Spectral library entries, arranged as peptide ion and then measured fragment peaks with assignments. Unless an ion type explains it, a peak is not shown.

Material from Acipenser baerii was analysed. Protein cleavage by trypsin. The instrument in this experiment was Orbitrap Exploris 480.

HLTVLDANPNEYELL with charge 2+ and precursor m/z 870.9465
MZ: 110.071; ab: 32; assignment: immonium H
MZ: 132.099; ab: 9; assignment: y1
MZ: 136.076; ab: 51; assignment: immonium Y
MZ: 197.128; ab: 11; assignment: int. LT-H2O
MZ: 212.103; ab: 25; assignment: int. NP
MZ: 215.139; ab: 11; assignment: int. LT
MZ: 223.155; ab: 8; assignment: a2
MZ: 251.150; ab: 18; assignment: b2
MZ: 293.115; ab: 17; assignment: int. EY
MZ: 341.142; ab: 32; assignment: int. PNE
MZ: 352.196; ab: 5; assignment: b3
MZ: 451.269; ab: 7; assignment: b4
MZ: 504.210; ab: 8; assignment: int. PNEY
MZ: 564.347; ab: 11; assignment: b5
MZ: 594.287; ab: 11; assignment: b11-NH3^2
MZ: 633.248; ab: 14; assignment: int. PNEYE
MZ: 679.377; ab: 19; assignment: b6
MZ: 732.395; ab: 6; assignment: b7-H2O
MZ: 746.329; ab: 6; assignment: int. PNEYEL
MZ: 750.418; ab: 26; assignment: b7
MZ: 836.457; ab: 10; assignment: a8
MZ: 846.448; ab: 13; assignment: b8-H2O
MZ: 864.458; ab: 100; assignment: b8
MZ: 877.415; ab: 5; assignment: y7
MZ: 1075.552; ab: 17; assignment: b10
MZ: 1204.594; ab: 75; assignment: b11
MZ: 1367.648; ab: 8; assignment: b12
MZ: 1478.681; ab: 8; assignment: b13-H2O
MZ: 1496.706; ab: 17; assignment: b13
Probability correct: 99%